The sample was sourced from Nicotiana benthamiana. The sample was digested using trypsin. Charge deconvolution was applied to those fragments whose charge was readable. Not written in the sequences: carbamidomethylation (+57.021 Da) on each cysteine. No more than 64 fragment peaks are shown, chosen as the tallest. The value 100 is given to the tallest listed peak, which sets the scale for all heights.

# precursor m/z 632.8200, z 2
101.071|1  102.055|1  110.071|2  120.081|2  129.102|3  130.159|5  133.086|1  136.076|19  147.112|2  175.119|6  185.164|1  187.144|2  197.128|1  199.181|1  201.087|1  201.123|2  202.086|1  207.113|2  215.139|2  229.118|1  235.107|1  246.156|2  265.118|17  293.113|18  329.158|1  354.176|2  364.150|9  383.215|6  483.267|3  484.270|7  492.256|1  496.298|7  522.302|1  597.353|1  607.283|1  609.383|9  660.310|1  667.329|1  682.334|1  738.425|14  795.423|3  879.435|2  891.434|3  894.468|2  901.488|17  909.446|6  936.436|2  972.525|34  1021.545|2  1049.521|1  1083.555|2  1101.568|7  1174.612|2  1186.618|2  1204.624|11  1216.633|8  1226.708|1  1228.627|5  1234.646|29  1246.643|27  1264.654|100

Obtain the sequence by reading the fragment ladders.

The uncharged mass of the precursor at m/z 632.8200 (2+) is 1263.625 Da.

y ladder from the C-terminus, baseline water + proton = 19.018:
y1 175.119: +156.101 = R
y2 246.156: +71.037 = A
y3 383.215: +137.059 = H
y4 496.298: +113.083 = L/I
y5 609.383: +113.085 = L/I
y6 738.425: +129.042 = E
y7 901.488: +163.063 = Y
y8 972.525: +71.037 = A
y9 1101.568: +129.043 = tentatively E
From the last y ion up to MH+: 163.06 = Y

The b-ion series, read from the N-terminus, with a start of 1.007 (one proton):
b2 293.113: +292.106 = a gap that fits E + Y (order open)
b3 364.150: +71.037 = A

These steps get as far as Y<129.043>AYELLHAR, leaving the gaps open. L = Leu or Ile.

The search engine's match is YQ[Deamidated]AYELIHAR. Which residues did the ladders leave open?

- Q[Deamidated]: calculated 129.043, observed 129.043
Its calculated mass is 1263.625 Da, and the precursor gives 1263.625.

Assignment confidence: 0.99
Fragment ions:
102.055 imm(E)
110.071 imm(H)
136.076 imm(Y)
175.119 y1
246.156 y2
265.118 a2
293.113 b2
364.150 b3
383.215 y3
496.298 y4
609.383 y5
738.425 y6
901.488 y7
972.525 y8
1083.555 y9-H2O
1101.568 y9